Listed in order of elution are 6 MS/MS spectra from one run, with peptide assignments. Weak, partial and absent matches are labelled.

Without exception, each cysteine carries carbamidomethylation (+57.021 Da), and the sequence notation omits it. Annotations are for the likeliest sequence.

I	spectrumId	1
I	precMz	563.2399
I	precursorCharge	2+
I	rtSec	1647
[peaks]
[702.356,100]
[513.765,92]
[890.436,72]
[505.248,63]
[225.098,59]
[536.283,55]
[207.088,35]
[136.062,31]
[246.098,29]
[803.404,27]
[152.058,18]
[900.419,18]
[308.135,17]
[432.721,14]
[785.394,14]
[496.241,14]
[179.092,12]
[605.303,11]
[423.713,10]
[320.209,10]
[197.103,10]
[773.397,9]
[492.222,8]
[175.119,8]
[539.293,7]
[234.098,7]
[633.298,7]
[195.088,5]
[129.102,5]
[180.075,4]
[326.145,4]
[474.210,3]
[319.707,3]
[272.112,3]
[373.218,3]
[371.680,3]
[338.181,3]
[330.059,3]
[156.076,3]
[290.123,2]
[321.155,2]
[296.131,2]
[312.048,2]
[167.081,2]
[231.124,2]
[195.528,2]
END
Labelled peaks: 338.181 is y2 +RY, 536.283 is y4 +PT, 225.098 is b2 +HS, 326.145 is b3 +T, 321.155 is y2-NH3, 605.303 is y5-H3PO4, 702.356 is y6-H3PO4, 803.404 is y7-H3PO4, 890.436 is y8-H3PO4, 207.088 is b2-H2O, 308.135 is b3-H2O, 492.222 is b5-H3PO4, 423.713 is b8-H3PO4 2+, 197.103 is a2
Candidate: HSTPS(+79.97)PTRY (99%)
PTMs: phosphorylation on S5

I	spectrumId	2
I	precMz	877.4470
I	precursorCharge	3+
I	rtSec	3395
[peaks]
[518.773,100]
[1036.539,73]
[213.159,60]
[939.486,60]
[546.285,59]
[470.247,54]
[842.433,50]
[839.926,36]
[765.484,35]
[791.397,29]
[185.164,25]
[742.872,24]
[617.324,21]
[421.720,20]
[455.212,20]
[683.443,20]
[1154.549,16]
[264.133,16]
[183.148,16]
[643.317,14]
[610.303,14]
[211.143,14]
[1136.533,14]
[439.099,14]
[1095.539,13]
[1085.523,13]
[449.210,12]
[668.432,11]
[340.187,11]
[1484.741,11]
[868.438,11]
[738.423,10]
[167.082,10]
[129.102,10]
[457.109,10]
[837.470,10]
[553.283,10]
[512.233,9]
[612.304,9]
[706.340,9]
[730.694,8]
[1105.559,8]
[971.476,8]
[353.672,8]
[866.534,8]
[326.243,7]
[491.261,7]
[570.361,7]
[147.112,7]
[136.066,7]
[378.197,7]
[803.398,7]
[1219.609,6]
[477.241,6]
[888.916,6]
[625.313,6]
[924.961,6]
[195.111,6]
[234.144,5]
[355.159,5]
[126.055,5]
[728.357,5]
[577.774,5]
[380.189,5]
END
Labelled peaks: 147.112 is y1 +K, 668.432 is y6, 765.484 is y7 +P, 866.534 is y8 +T, 570.361 is b6, 683.443 is b7 +L, 129.102 is y1-H2O, 924.961 is y17-H3PO4 2+
Candidate: KASLVALPEQTAS(+79.97)EEETPPPLLTK selected as M+1 (35%); alternatively KASLVALPEQT(+79.97)ASEEETPPPLLTK selected as M+1 (15%); alternatively KASLVALPEQTASEEET(+79.97)PPPLLTK selected as M+1 (5%)

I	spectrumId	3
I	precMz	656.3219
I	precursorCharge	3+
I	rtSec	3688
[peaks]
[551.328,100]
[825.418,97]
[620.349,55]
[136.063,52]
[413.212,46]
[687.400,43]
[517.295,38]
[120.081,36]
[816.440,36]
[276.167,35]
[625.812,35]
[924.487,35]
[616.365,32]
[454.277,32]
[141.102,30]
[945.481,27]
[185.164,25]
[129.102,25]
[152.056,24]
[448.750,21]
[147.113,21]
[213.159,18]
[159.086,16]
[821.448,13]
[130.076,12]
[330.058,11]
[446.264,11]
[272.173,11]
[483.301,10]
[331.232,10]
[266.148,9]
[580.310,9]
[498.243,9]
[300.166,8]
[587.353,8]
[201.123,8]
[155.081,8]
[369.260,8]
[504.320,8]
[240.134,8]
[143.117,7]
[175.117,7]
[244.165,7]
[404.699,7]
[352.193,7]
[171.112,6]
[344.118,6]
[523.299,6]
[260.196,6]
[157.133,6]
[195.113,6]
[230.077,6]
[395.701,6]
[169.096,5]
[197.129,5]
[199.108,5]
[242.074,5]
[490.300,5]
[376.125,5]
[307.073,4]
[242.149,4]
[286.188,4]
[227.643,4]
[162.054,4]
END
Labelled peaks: 147.113 is y1 +K, 260.196 is y2 +L, 331.232 is y3 +A, 446.264 is y4 +D, 517.295 is y5 +A, 616.365 is y6 +V, 687.400 is y7 +A, 816.440 is y8 +E, 945.481 is y9 +E, 369.260 is b3 +RVL, 483.301 is b4 +N, 129.102 is y1-H2O, 120.081 is b2-NH3 2+, 825.418 is b8-H3PO4, 413.212 is b8-H3PO4 2+, 924.487 is b9-H3PO4, 242.149 is internal AVA
Candidate: RVLNTGS(+79.97)DVEEAVADALK (70%); alternatively RVLNT(+79.97)GSDVEEAVADALK (30%)

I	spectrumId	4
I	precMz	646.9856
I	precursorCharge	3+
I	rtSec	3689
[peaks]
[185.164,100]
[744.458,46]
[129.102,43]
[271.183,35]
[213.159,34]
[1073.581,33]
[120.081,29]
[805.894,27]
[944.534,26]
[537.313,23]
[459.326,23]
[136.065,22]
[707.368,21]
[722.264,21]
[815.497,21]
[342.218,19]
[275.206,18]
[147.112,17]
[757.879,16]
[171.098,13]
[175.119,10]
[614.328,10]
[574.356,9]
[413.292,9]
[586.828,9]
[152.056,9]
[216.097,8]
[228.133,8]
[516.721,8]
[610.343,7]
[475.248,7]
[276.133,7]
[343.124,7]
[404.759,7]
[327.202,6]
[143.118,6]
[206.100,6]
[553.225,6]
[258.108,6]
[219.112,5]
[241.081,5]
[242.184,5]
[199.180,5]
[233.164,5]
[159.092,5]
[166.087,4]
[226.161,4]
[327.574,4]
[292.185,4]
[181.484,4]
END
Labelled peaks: 147.112 is y1 +K, 275.206 is y2 +K, 459.326 is y4 +AL, 574.356 is y5 +D, 744.458 is y7 +VA, 815.497 is y8 +A, 944.534 is y9 +E, 1073.581 is y10 +E, 586.828 is y11 2+ +V, 213.159 is b2 +VL, 327.202 is b3 +N, 129.102 is y1-H2O, 707.368 is y14-H3PO4 2+, 757.879 is y15-H3PO4 2+, 185.164 is a2, 614.328 is parent-H3PO4 3+, 216.097 is internal NT, 228.133 is internal LN, 242.184 is internal LK, 258.108 is internal ADA
Candidate: VLNTGS(+79.97)DVEEAVADALKK (95%); alternatively VLNT(+79.97)GSDVEEAVADALKK (5%)
PTMs: phosphorylation on S6

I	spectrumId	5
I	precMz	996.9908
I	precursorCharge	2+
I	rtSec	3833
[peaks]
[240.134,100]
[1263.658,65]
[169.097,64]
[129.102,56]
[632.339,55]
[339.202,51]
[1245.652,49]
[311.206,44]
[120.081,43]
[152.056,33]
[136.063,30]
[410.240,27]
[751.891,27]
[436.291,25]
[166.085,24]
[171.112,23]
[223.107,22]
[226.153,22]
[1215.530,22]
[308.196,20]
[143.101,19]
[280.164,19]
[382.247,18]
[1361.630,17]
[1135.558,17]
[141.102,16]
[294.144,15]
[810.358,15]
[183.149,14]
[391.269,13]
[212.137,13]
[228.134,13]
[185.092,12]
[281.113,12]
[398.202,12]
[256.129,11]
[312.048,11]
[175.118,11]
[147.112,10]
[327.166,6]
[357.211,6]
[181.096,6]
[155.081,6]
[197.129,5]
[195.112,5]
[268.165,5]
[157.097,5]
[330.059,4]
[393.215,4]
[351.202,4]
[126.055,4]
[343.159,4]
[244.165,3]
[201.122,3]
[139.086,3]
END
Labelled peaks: 166.085 is y1 +F, 223.107 is y2 +G, 294.144 is y3 +A, 393.215 is y4 +V, 632.339 is y7 +PAA, 1135.558 is y12, 226.153 is b2 +KP, 436.291 is b4 +PL, 1361.630 is b13, 1263.658 is b13-H3PO4, 751.891 is b16-H3PO4 2+, 228.134 is internal VAG, 240.134 is internal PAA, 308.196 is internal PPL, 339.202 is internal PAAV, 410.240 is internal PAAVA, 120.081 is F immonium
Candidate: KPPLPS(+79.97)SASESSLPAAVAGF (25%); alternatively KPPLPSS(+79.97)ASESSLPAAVAGF (20%); alternatively KPPLPSSASES(+79.97)SLPAAVAGF (15%); alternatively KPPLPSSAS(+79.97)ESSLPAAVAGF (15%)

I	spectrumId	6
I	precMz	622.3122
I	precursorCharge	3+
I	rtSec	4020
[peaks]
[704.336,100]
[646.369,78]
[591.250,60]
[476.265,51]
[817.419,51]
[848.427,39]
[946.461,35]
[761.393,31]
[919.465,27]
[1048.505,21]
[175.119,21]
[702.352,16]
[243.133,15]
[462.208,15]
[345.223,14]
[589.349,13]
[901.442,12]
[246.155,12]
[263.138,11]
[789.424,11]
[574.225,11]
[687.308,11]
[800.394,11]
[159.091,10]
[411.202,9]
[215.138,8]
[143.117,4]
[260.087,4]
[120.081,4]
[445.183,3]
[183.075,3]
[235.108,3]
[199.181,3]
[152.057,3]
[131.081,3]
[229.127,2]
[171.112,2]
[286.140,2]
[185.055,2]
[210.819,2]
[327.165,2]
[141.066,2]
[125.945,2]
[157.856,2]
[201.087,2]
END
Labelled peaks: 175.119 is y1 +R, 246.155 is y2 +A, 345.223 is y3 +V, 476.265 is y4 +M, 589.349 is y5 +I, 646.369 is y6 +G, 761.393 is y7 +D, 848.427 is y8 +S, 919.465 is y9 +A, 1048.505 is y10 +E, 462.208 is b3 +(+43.01)-RFD, 591.250 is b4 +E, 704.336 is b5 +I, 817.419 is b6 +L, 946.461 is b7 +E, 229.127 is y2-NH3, 445.183 is b3-NH3, 574.225 is b4-NH3, 687.308 is b5-NH3, 800.394 is b6-NH3, 789.424 is a6, 143.117 is internal GI-CO, 171.112 is internal GI, 183.075 is internal EA-H2O, 201.087 is internal EA, 215.138 is internal EI-CO, 243.133 is internal EI, 260.087 is internal SDG, 286.140 is internal DGI, 120.081 is F immonium
Candidate: (+43.01)-RFDEILEASDGIMVAR (90%)
PTMs: carbamylation on the N-terminus

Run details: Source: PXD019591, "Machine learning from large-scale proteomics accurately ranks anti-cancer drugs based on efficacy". The biological source of the sample is Homo sapiens. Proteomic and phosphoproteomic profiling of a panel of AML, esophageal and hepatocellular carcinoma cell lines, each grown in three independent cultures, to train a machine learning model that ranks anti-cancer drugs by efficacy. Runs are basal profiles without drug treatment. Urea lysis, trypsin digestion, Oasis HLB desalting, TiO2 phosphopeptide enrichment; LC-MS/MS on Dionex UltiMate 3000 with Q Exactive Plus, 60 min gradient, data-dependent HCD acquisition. Recorded for this sample: material: cancer cell line. Peptides were generated by digestion with trypsin. Spectrometer: Q Exactive Plus.